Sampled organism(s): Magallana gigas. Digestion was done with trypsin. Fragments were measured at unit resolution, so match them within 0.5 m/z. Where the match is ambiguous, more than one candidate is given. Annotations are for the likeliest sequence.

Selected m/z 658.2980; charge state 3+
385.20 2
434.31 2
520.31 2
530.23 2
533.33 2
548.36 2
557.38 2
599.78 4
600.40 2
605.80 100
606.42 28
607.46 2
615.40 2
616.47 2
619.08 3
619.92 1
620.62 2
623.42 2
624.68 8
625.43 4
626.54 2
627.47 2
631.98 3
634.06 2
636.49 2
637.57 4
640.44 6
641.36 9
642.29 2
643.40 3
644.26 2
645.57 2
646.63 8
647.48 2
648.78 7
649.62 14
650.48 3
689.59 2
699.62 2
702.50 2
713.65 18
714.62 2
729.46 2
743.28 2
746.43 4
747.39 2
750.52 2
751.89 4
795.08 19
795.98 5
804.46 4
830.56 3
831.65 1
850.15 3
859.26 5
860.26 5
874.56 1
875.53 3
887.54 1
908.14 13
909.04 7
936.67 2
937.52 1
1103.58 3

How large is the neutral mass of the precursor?
1971.872 Da [(m/z − 1.00728) × 3].

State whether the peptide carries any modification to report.
No, there is none to report.

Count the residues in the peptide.
17 residues.

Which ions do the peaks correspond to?
548.36: b5
713.65: y12^2+
746.43: y6
747.39: y6 isotope
795.08: y13^2+
908.14: y15^2+
936.67: y16^2+

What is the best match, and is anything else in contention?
{"TGPEYGQYSMLGNYHQK": "99%"}

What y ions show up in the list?
y6, y12, y13, y15 and y16.

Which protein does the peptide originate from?
Calpain catalytic domain-containing protein (A0A8W8M7G9), residues 12 to 28 (other genes whose proteins hold it: 2).